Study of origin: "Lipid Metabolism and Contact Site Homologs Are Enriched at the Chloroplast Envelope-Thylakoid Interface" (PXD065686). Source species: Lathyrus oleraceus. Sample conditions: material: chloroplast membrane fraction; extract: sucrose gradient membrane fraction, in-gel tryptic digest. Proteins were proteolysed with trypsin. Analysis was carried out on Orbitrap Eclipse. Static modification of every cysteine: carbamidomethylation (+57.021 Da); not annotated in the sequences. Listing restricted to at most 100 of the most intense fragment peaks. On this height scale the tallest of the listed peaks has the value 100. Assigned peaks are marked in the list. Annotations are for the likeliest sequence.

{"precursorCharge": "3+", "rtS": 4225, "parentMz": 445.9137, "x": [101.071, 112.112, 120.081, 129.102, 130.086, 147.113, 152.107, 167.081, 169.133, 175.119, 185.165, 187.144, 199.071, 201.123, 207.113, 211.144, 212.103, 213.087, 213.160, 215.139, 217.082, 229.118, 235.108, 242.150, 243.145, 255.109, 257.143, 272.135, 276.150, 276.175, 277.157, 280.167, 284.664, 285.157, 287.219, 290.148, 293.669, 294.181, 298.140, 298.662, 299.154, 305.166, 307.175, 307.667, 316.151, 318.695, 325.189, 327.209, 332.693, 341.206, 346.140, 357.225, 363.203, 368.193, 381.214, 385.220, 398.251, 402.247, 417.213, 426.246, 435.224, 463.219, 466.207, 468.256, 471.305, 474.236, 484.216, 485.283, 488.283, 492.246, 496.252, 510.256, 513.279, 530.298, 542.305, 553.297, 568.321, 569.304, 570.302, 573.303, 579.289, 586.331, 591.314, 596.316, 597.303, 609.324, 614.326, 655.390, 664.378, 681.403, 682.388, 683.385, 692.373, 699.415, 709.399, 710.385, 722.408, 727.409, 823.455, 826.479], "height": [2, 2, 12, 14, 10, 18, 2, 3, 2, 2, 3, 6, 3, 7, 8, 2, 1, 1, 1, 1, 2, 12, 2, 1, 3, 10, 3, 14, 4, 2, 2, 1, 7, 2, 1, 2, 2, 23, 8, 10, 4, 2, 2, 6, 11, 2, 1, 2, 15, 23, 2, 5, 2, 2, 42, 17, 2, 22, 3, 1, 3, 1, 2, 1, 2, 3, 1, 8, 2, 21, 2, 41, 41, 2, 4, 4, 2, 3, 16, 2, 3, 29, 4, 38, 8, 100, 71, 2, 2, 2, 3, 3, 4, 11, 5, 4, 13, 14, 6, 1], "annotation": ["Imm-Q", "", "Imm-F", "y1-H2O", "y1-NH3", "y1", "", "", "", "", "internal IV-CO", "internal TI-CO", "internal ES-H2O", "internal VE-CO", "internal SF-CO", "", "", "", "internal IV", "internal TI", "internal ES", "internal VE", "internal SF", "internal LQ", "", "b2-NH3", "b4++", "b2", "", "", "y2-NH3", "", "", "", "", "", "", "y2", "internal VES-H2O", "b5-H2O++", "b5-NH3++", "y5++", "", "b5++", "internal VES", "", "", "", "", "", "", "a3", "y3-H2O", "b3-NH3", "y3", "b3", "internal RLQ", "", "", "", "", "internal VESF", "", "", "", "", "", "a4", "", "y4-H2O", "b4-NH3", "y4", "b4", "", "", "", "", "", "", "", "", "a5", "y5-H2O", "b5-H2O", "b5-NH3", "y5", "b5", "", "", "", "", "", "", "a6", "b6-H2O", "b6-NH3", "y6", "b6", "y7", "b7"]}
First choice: DRLQTIVESFK
Confidence: confident, 99%
Mods: none; Error: -0.1 ppm; Matched intensity: 79%; Bonds covered: 9 of 10; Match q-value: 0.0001; Protein match: PsbP C-terminal domain-containing protein (KIW84_035609, A0A9D4Y203); Location: 225-235; Protein's organism: Pisum sativum; Residues whose order the peaks leave open: D1-R2